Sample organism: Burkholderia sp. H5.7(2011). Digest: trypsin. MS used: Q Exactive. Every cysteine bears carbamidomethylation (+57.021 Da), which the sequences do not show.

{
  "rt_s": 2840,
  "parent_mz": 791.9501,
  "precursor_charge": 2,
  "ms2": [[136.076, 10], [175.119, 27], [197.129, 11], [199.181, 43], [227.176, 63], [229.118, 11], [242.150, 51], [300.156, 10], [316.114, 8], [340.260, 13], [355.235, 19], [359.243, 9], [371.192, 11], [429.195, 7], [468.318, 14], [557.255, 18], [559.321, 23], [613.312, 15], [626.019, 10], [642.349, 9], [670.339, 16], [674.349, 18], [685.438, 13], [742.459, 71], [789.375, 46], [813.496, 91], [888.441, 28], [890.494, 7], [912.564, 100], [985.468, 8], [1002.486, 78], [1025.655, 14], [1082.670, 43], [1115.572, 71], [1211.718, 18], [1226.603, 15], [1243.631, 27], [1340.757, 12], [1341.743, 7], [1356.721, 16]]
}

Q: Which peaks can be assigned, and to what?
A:
175.12 → y1
199.18 → a2
227.18 → b2
242.15 → LQ internal
316.11 → DAE internal
340.26 → b3
355.24 → LLQ internal
359.24 → y3
468.32 → b4
559.32 → y5
613.31 → y11-H2O++
674.35 → y6
789.38 → y7
888.44 → y8
985.47 → y9-NH3
1002.49 → y9
1115.57 → y10
1226.60 → y11-NH3
1243.63 → y11
1356.72 → y12

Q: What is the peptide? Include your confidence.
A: LLLQLNVDDAELAR, 0.99

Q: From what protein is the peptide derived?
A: Dihydroxy-acid dehydratase (ilvD_3, A0AAE8NJ61, Burkholderia cepacia), residues 510 to 523; number of other genes with the same peptide: 2.

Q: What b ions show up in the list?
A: b2, b3 and b4.

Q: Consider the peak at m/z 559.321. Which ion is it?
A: m/z 559.321, ion y5, the last 5 residues (AELAR), charge 1+.

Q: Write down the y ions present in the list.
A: y1, y3, y5, y6, y7, y8, y9, y10, y11 and y12.